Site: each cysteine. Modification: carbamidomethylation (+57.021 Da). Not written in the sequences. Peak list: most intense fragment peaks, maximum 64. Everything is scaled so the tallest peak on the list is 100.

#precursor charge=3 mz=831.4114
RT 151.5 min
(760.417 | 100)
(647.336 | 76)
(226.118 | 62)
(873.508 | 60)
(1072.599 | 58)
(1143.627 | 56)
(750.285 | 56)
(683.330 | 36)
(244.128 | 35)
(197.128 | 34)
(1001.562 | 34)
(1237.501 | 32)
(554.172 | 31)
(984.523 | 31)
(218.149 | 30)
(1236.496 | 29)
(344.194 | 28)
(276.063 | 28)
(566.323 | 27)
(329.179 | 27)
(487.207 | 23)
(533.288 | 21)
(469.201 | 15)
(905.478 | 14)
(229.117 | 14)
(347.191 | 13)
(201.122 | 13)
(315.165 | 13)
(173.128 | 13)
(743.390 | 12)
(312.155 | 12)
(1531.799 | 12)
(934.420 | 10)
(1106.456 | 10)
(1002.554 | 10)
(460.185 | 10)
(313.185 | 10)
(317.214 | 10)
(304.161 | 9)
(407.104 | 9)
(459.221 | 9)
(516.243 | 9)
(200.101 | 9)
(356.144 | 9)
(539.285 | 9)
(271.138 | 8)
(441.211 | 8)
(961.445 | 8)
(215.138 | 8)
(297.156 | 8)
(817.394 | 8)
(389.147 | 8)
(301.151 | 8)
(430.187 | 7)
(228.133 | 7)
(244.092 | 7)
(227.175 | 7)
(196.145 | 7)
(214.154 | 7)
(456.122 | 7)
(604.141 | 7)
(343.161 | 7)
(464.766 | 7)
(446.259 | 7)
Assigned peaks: 218.149: y2; 347.191: y3; 446.259: y4; 533.288: y5; 647.336: y6; 760.417: y7; 873.508: y8; 1001.562: y9; 1072.599: y10; 1143.627: y11; 1531.799: y14; 244.128: b3; 315.165: b4; 487.207: b6; 683.330: b8; 961.445: b10; 1236.496: b12; 201.122: y2-17; 329.179: y3-18; 743.390: y7-17; 984.523: y9-17; 226.118: b3-18; 297.156: b4-18; 469.201: b6-18; 459.221: a6; 197.128: internal-PV; 200.101: internal-AQ; 227.175: internal-LL; 228.133: internal-LN; 229.117: internal-DL; 244.092: internal-AGD; 271.138: internal-AAQ; 276.063: internal-CD; 301.151: internal-NSV; 312.155: internal-DPV; 313.185: internal-AQL; 343.161: internal-VAGD; 344.194: internal-PVF; 389.147: internal-CDL; 407.104: internal-MCD; 460.185: internal-CDLA; 554.172: internal-FMCD; 1237.501: b12 iso1
Peptide call: GSVAGDPVFMCDLAAQLLNSVEAK (confident, 99%)
Formula: C107H174N28O36S2 | Monoisotopic mass: 2491.2087 Da | Backbone bonds with an ion: 16 of 23 | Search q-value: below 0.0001 | Order taken from the database: G1-V3, G5-D6, P7-V8, F9-M10, C11-D12, A23-K24

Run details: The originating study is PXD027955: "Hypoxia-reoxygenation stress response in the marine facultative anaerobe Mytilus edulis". The sample originates from Mytilus edulis. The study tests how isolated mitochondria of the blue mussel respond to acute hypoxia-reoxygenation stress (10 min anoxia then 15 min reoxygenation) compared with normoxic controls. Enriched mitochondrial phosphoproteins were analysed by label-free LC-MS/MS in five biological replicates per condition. Conditions of this sample: material: digestive gland mitochondria; extract: phosphoprotein enrichment; treatment: hypoxia-reoxygenation (10 min anoxia, 15 min reoxygenation). The peptides come from proteins digested with trypsin. The mass spectrometer used for acquisition was Q Exactive.